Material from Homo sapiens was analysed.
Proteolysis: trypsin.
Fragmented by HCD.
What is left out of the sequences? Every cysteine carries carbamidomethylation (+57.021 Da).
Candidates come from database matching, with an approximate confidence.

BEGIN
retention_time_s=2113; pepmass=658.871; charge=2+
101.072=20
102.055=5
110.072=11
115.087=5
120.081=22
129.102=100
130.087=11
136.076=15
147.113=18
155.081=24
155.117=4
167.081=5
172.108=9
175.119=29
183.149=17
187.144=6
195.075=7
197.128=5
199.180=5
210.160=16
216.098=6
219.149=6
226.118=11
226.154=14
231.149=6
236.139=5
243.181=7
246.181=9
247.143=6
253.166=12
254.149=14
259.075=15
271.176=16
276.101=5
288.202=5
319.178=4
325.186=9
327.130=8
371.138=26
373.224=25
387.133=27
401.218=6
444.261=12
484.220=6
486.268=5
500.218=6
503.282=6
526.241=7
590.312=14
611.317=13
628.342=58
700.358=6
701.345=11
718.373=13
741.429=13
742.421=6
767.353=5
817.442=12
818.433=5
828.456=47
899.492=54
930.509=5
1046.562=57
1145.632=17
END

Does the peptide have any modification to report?
Yes, the peptide has carbamylation on the N-terminus.

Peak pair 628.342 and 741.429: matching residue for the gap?
It works out to 113.087, which fits leucine or isoleucine (L/I) (residue mass 113.084).

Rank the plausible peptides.
1) [+43.0058]-KVFASLPQVER (near certain, 99%)

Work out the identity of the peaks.
101.072 is immonium Q, 102.055 is immonium E, 120.081 is immonium F, 172.108 is b1, 175.119 is y1, 243.181 is a2, 253.166 is b2-H2O, 254.149 is b2-NH3, 271.176 is b2, 325.186 is internal PQV, 401.218 is b3-NH3, 611.317 is y5-NH3, 628.342 is y5, 741.429 is y6, 828.456 is y7, 899.492 is y8, 1046.562 is y9, 1145.632 is y10

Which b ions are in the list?
b1 and b2.

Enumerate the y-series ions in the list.
y1, y5, y6, y7, y8, y9 and y10.